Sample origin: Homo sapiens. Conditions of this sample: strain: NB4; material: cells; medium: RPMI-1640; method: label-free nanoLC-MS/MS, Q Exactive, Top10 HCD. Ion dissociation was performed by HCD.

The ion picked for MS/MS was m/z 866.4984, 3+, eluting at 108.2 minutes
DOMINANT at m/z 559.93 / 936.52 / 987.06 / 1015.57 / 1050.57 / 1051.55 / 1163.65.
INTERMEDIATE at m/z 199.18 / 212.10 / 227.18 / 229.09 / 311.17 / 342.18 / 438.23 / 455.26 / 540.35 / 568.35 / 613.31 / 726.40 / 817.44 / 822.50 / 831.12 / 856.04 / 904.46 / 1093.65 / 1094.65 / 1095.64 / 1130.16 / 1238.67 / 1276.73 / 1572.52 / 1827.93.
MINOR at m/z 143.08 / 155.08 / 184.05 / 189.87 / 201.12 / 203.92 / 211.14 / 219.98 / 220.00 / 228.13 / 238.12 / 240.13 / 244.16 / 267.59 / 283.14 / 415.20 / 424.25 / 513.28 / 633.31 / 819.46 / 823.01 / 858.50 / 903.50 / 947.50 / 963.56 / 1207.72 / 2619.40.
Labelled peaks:
  613.31 y7
  936.52 y10 +PLL
  1050.57 y11 +N
  1163.65 y12 +L
  1276.73 y13 +L
  987.06 y20++
  1015.57 y21++ +G
  227.18 b2 +LL
  455.26 b4 +NN
  568.35 b5 +L
  438.23 b4-NH3
  199.18 a2
  540.35 a5
  342.18 internal-LNN
ID: LLNNLGPSASLQLLLNPLLHGSAGGK
Probability correct: 0.90
Modifications: none; Theoretical neutral mass: 2596.4701 Da; Mass error: +1.3 ppm; Bonds covered: 9 of 25; From protein: Ribonucleoprotein PTB-binding 1 (RAVER1, Q8IY67); Residues: 333-358; Taxon: Homo sapiens; Observed mass: 2596.473 Da; Residues the ladder does not order: P7-L13, P17-L19, H20-K26